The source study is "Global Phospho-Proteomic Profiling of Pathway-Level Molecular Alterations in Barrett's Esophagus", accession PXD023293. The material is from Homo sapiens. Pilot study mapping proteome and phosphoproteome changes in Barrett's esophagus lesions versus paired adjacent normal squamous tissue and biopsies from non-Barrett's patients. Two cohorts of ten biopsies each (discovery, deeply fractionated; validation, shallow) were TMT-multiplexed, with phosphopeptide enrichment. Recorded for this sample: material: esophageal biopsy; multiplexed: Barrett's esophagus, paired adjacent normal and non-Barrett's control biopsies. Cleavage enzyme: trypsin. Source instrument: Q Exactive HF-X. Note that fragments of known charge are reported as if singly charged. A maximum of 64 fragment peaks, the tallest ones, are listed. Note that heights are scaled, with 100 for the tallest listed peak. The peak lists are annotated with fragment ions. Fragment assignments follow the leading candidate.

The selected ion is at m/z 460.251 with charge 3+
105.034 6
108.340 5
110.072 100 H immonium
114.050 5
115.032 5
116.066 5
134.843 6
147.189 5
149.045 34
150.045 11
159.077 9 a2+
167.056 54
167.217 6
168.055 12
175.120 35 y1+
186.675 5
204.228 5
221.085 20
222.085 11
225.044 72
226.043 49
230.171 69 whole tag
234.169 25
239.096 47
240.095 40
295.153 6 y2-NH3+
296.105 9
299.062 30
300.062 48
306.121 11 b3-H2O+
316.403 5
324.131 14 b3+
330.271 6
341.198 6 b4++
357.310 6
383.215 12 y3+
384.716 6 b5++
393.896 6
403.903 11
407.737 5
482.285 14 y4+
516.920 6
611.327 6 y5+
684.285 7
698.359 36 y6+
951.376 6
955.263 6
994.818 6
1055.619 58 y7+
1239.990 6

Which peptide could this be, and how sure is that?
DAHK[+229.1629]SEVAHR
Conf.: very high, 99%

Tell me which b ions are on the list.
b3, b4 and b5.

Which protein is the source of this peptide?
Albumin (ALB, P02768), residues 25 to 34.